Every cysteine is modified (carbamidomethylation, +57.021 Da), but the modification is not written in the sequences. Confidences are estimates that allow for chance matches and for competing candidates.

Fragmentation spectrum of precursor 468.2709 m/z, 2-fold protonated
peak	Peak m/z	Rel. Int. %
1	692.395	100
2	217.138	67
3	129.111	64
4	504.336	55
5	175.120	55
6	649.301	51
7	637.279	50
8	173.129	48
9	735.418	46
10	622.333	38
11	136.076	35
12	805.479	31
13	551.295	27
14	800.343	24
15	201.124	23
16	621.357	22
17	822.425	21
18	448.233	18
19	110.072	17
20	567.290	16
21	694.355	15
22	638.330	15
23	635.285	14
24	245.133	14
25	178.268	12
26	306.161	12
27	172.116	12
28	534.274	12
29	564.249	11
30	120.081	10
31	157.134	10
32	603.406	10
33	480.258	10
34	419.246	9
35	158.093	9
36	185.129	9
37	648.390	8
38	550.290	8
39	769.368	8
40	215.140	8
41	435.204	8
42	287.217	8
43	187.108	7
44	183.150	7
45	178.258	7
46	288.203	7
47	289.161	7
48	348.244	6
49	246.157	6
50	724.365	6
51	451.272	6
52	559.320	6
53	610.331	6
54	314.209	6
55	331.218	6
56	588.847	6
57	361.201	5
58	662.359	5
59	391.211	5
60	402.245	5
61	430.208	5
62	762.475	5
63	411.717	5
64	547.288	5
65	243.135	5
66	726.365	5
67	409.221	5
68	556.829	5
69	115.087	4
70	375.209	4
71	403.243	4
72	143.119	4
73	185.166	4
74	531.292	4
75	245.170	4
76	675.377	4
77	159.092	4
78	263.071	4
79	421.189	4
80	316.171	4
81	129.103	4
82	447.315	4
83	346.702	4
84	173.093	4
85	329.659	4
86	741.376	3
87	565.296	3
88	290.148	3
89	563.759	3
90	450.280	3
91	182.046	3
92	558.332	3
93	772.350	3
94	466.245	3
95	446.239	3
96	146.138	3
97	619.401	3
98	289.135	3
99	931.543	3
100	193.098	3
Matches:
1) SILAAAAYR [very high]
PTMs: none; Elemental formula: C42H70N12O12; Theoretical neutral mass: 934.5236 Da; Precursor error: +3.9 ppm; Share of listed intensity explained: 24%; Bonds covered: 6 of 8; Species: Rhizobium etli; Observed mass: 934.527 Da; Order not shown by the fragments: S1-I2, A7-Y8
Fragment annotation:
175.12  y1 +R
409.22  y3 +AY
480.26  y4 +A
551.30  y5 +A
622.33  y6 +A
735.42  y7 +L
201.12  b2 +SI
314.21  b3 +L
158.09  y1-NH3
391.21  y3-H2O
534.27  y5-NH3
173.13  a2
136.08  Imm-Y

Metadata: The material is from Rhizobium etli CFN 42. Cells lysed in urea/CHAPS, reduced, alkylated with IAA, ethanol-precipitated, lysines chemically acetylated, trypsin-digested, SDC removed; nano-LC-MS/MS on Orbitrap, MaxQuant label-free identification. Sample details: strain: CFN42; material: bacteroids from root nodules; setting: symbiosis with Phaseolus vulgaris; time: 18 days post-inoculation. Protease: trypsin. Precursors were fragmented using HCD; instrument: LTQ.